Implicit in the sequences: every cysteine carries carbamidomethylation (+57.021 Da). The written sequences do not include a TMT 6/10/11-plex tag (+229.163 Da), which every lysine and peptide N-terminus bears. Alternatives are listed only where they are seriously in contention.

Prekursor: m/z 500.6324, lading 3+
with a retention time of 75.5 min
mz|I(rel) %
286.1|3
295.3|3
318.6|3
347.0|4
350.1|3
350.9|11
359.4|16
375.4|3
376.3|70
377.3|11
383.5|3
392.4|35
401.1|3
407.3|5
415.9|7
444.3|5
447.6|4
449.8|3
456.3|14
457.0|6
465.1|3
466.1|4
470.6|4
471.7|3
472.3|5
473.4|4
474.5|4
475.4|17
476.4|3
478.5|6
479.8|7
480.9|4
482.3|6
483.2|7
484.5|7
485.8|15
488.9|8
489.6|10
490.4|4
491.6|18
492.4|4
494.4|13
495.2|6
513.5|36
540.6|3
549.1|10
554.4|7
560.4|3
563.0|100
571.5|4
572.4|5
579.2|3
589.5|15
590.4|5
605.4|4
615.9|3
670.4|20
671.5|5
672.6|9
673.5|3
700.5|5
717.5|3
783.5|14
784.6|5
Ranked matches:
1) TGSPPLENVK (confidence 0.90)
Chemical formula: C61[13C]8H116N14[15N]2O20
Precursor error: -0.5 ppm
Organism: Mus musculus
Measured neutral mass: 1498.875 Da
Peak assignments: 376.3 y1; 377.3 y1 M+1; 475.4 y2 or b3; 513.5 y7++ or b8++; 563.0 b9++; 589.5 y3; 590.4 y3 M+1

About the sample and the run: Material from Mus musculus was analysed. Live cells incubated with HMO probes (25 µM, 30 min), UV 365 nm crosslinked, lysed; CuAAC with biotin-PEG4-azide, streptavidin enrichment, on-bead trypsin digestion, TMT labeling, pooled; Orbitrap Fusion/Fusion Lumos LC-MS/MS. Conditions of this sample: strain: RAW 264.7; material: macrophage cells; extract: streptavidin enrichment of probe-crosslinked proteins. Enzyme used for proteolysis: trypsin. Fragmentation method: CID. Fragment masses are of low resolution, good to about 0.5 m/z.